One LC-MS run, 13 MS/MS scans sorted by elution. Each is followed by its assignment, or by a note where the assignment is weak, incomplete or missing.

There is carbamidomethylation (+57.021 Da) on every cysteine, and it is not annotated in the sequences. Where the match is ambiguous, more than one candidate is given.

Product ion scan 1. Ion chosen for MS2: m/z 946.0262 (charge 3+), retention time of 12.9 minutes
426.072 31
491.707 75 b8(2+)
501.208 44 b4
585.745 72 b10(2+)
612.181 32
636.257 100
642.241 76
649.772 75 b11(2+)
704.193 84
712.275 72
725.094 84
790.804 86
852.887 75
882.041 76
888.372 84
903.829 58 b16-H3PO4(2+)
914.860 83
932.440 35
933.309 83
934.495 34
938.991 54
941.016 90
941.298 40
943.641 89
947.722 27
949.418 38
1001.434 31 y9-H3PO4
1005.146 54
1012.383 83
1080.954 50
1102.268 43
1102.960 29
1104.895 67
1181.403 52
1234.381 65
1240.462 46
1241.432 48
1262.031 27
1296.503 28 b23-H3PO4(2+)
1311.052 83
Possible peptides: {"NDRDQHTDSTQSANS[+79.9663]S[+79.9663]PDEDTEVK": "toss-up, 60%", "NDRDQHTDSTQS[+79.9663]ANSS[+79.9663]PDEDTEVK": "long shot, 15%"}
The fragments leave the site open.

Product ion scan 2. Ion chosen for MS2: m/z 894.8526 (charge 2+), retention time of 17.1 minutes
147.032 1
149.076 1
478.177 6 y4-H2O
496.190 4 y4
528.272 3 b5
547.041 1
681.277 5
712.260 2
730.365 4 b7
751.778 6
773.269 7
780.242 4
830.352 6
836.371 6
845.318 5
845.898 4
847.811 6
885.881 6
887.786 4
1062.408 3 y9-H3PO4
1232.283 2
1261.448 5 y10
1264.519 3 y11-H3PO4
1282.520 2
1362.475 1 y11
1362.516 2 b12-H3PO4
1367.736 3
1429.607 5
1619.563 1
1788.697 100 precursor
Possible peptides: {"IPSETTTCNCES[+79.9663]PGR": "very likely, 90%"}

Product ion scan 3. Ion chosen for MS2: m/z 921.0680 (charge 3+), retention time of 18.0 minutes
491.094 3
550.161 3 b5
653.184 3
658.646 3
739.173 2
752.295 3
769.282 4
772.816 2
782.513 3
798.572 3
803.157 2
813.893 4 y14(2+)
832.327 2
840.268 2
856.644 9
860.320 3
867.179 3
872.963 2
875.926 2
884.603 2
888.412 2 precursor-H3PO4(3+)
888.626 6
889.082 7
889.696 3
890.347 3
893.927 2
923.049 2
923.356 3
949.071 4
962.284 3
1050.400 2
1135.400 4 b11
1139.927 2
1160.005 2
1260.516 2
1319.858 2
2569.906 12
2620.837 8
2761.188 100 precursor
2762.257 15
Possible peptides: {"S[+79.9663]HSGTSPDNTAPPPPPPRPQPS[+79.9663]HSR": "long shot, 20%", "S[+79.9663]HSGTSPDNTAPPPPPPRPQPSHS[+79.9663]R": "long shot, 20%", "SHS[+79.9663]GTSPDNTAPPPPPPRPQPS[+79.9663]HSR": "long shot, 5%", "SHS[+79.9663]GTSPDNTAPPPPPPRPQPSHS[+79.9663]R": "long shot, 5%"}
The fragments leave the site open.

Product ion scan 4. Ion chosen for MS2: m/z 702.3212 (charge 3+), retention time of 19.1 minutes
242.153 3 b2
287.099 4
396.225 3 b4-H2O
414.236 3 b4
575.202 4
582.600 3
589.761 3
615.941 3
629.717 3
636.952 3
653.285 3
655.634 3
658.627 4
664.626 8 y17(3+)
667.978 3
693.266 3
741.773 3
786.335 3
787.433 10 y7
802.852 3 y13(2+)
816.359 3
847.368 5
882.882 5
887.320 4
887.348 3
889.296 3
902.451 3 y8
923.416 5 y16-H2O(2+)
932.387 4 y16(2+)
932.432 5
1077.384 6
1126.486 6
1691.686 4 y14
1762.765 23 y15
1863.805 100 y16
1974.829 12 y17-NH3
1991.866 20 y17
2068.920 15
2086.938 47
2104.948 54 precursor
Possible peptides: {"LQTASDESY[+79.9663]KDPTNIQSK": "very likely, 85%"}

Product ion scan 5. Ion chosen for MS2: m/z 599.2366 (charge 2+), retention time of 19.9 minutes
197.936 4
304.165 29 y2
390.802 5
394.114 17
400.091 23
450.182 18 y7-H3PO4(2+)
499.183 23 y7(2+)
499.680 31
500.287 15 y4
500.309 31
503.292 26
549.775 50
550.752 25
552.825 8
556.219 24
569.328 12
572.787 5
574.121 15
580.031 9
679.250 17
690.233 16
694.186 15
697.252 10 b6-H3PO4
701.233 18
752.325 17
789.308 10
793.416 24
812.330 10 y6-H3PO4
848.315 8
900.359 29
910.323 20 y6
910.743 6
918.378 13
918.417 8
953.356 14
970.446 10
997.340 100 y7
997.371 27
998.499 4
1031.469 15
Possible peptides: {"SLSY[+79.9663]S[+79.9663]PVER": "near certain, 98%"}

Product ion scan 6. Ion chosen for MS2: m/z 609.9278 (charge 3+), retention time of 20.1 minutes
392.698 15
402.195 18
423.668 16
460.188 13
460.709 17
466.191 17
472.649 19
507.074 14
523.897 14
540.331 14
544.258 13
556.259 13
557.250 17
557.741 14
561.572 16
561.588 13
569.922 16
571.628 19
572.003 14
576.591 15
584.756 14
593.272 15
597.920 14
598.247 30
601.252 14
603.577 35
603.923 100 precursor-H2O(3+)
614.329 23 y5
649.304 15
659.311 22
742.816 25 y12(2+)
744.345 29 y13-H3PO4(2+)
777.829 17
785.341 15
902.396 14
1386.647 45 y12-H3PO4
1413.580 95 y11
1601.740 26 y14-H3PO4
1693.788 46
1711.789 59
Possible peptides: {"QNTAWDTETS[+79.9663]PRGER": "likely, 75%", "QNTAWDTET[+79.9663]SPRGER": "long shot, 10%"}
The fragments leave the site open.

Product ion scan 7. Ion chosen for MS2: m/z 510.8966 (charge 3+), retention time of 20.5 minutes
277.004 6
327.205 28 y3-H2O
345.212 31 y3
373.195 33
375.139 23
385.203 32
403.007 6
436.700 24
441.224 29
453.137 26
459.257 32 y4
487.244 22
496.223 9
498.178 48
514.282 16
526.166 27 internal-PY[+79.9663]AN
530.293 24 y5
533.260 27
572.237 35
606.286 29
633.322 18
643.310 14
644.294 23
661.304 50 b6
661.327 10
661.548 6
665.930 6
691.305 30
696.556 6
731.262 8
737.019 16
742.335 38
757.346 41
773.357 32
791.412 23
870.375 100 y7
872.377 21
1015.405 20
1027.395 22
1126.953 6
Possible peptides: {"GGNRFEPY[+79.9663]ANPTK": "very likely, 90%"}

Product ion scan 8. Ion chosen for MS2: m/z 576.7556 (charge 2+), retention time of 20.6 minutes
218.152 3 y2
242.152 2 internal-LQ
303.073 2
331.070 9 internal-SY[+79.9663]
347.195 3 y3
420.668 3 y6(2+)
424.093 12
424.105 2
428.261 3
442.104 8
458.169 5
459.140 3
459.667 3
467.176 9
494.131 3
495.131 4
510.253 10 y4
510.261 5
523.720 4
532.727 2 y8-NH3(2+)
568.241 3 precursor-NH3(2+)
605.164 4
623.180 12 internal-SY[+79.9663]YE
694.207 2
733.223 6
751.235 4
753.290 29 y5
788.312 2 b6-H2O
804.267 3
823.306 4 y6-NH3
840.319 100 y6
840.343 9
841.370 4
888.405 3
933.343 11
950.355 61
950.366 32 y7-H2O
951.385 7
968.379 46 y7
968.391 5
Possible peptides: {"ALQSY[+79.9663]YEAK": "near certain, 98%"}

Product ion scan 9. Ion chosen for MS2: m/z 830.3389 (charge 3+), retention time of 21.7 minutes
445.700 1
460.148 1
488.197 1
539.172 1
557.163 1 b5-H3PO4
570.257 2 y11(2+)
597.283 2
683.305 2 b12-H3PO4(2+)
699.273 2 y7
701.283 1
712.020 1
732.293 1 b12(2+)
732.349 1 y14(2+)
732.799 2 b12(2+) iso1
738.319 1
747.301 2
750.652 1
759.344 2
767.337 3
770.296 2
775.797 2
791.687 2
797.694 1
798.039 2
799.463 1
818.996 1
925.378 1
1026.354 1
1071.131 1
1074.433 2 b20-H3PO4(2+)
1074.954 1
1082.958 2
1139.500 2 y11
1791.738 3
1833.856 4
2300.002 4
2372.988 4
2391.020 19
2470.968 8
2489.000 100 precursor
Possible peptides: {"[-17.0265]-QESCS[+79.9663]PHHPQVLAQQGSGSS[+79.9663]PK": "toss-up, 50%", "[-17.0265]-QES[+79.9663]CSPHHPQVLAQQGSGSS[+79.9663]PK": "long shot, 15%", "[-17.0265]-QESCS[+79.9663]PHHPQVLAQQGSGS[+79.9663]SPK": "long shot, 10%", "[-17.0265]-QESCS[+79.9663]PHHPQVLAQQGS[+79.9663]GSSPK": "long shot, 10%"}
The fragments leave the site open.

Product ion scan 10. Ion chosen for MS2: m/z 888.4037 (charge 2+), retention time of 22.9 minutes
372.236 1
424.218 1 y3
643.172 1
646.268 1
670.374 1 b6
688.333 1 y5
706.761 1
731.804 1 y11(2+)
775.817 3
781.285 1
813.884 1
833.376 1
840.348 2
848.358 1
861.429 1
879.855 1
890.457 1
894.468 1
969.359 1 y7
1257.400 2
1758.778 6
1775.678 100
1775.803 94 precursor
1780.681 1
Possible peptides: {"LISQDIHS[+79.9663]NTYNYK": "long shot, 35%", "LISQDIHSNT[+79.9663]YNYK": "long shot, 30%", "LISQDIHSNTY[+79.9663]NYK": "long shot, 20%"}
The fragments leave the site open.

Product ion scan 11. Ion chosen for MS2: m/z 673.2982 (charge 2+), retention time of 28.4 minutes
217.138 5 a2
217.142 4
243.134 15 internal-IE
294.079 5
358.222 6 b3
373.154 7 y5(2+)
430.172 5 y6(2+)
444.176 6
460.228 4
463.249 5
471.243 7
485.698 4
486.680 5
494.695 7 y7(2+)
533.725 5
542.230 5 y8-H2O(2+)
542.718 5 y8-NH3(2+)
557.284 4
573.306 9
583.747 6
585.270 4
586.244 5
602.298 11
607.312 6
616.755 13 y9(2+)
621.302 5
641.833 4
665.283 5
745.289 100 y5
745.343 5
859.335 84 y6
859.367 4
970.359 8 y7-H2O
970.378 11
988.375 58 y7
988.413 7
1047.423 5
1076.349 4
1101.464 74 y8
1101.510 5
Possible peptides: {"LMIENPY[+79.9663]ETR": "near certain, 99%"}

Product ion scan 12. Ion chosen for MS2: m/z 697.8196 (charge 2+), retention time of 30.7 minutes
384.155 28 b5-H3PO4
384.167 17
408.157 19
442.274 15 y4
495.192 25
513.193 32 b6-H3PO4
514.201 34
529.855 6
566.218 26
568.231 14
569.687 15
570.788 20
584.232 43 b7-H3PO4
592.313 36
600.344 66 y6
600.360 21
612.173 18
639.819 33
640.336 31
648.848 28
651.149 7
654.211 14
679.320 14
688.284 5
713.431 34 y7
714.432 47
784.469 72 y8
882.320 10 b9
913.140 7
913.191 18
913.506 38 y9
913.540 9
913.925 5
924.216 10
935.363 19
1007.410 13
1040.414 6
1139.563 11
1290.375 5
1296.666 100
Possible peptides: {"GGAS[+79.9663]EEALSAVAPR": "very likely, 90%"}

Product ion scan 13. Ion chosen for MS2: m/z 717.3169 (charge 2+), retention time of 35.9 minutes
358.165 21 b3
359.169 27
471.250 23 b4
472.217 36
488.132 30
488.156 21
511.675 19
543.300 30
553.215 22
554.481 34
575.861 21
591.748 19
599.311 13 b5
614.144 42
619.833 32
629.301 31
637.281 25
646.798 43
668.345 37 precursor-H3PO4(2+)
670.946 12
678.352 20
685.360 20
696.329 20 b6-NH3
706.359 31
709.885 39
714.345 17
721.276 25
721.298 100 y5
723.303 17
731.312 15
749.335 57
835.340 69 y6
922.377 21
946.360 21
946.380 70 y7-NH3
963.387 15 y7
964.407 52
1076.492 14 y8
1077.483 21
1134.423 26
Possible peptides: {"EDLLQNPY[+79.9663]FSK": "very likely, 85%"}

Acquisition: The sample material stems from Homo sapiens. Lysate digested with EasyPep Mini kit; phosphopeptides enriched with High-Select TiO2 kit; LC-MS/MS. Sample details: strain: HEK293T; material: cell lysate; extract: TiO2 phosphopeptide enrichment. Proteolysis was carried out with trypsin.